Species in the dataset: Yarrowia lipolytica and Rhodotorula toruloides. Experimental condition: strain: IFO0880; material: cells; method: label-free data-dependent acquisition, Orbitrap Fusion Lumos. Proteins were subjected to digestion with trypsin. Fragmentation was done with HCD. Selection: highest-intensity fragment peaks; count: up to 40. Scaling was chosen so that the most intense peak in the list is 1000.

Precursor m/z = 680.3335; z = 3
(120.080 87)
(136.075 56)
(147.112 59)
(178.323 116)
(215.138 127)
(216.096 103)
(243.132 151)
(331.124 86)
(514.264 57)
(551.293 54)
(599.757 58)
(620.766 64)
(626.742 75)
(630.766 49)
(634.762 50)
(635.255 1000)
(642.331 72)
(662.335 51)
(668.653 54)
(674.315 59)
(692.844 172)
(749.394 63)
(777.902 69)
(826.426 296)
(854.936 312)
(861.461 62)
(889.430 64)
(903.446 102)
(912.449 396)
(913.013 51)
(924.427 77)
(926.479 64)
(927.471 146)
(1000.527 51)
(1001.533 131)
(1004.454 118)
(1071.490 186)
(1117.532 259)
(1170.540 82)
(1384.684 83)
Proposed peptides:
* TNDGPGLTLVFSHAN[Deamidated]GFYK - high
Modifications: deamidation on N15
Chemical formula: C93H135N23O29
Monoisotopic mass: 2037.9796 Da
Intensity explained: 48%
Protein match: Alpha/beta hydrolase family-domain containing protein (FGENESH: predicted gene_6.400, A0A0K3CGB7)
Position in protein: 136-154
Species: Rhodotorula toruloides
Explained peaks:
- 147.112: y1
- 514.264: y4
- 924.427: y8
- 1071.490: y9
- 1170.540: y10
- 642.331: y11^2
- 1384.684: y12
- 692.844: y12^2
- 749.394: y13^2
- 777.902: y14^2
- 826.426: y15^2
- 854.936: y16^2
- 912.449: y17^2
- 216.096: b2
- 331.124: b3
- 903.446: y17-H2O^2
- 215.138: int LT
- 120.080: F immonium
- 136.075: Y immonium